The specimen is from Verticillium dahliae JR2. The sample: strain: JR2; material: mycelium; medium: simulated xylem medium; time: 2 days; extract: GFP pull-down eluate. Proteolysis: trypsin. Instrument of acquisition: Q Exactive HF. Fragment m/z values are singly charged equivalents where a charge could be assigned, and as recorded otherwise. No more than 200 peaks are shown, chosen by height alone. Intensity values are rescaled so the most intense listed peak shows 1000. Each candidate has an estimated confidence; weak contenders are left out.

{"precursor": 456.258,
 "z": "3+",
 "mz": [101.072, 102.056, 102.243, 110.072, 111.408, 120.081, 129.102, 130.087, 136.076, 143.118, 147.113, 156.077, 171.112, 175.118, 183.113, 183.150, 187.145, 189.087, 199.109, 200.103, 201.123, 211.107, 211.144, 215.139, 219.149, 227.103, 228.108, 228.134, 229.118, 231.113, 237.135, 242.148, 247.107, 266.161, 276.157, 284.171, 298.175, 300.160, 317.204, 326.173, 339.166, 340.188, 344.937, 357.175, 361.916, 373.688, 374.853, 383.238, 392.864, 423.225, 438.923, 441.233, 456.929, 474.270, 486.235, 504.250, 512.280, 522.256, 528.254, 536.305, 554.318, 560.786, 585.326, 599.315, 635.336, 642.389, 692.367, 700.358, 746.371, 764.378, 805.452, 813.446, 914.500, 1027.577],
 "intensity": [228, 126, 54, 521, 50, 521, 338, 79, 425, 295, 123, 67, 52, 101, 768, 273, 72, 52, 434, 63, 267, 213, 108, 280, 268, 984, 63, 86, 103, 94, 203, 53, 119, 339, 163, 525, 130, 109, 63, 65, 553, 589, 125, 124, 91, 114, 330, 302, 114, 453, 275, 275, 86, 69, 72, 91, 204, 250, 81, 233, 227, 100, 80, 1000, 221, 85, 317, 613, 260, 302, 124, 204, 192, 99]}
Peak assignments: 147.113 is y1 +K, 284.171 is y2 +H, 383.238 is y3 +V, 512.280 is y4 +E, 599.315 is y5 +S, 300.160 is y5^2, 700.358 is y6 +T, 813.446 is y7 +L, 914.500 is y8 +T, 1027.577 is y9 +L, 211.144 is b2 +LP, 340.188 is b3 +E, 554.318 is b5 +LT, 129.102 is y1-H2O, 130.087 is y1-NH3, 266.161 is y2-H2O, 536.305 is b5-H2O, 183.150 is a2, 441.233 is PELT internal, 102.056 is Imm-E, 110.072 is Imm-H
Putative peptide: LPELTLTSEVHK
Confidence: very strong, 99%
PTMs: none
Chemical formula: C61H103N15O20
Share of listed intensity explained: 38%
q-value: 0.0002
Order not fixed by the main ion series: L1-P2